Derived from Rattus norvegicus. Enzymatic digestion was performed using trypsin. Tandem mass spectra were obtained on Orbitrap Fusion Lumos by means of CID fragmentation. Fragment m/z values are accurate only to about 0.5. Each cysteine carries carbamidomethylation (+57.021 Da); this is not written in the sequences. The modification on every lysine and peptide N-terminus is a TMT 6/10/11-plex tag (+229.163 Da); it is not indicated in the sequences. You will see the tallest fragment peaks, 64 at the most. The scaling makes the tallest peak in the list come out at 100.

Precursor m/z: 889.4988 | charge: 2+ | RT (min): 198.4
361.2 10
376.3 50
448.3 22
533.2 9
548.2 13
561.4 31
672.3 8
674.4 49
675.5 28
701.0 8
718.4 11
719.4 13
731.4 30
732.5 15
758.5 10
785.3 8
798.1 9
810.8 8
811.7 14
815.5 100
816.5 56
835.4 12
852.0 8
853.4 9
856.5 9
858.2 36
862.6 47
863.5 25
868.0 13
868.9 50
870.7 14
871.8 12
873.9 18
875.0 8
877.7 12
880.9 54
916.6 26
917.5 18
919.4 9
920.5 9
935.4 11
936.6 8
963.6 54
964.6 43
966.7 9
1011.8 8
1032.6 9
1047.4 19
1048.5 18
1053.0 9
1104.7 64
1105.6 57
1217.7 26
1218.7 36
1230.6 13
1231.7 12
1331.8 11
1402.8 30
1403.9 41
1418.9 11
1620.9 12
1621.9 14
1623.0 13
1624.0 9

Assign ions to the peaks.
361.2 [b1], 376.3 [y1], 448.3 [b2], 533.2 [a3], 548.2 [y3], 561.4 [b3], 674.4 [b4], 675.5 [b4 isotope], 718.4 [y5], 731.4 [b5], 732.5 [b5 isotope], 815.5 [y6], 816.5 [y6 isotope], 862.6 [b6], 863.5 [b6 isotope], 880.9 [precursor-H2O++], 916.6 [y7], 917.5 [y7 isotope], 963.6 [b7], 1032.6 [a8], 1104.7 [y9], 1217.7 [y10], 1230.6 [b10], 1231.7 [b10 isotope], 1402.8 [b12]

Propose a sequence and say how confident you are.
MSILGMTPGLGDK [secure, 99%]

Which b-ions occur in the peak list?
b1, b2, b3, b4, b5, b6, b7, b10 and b12.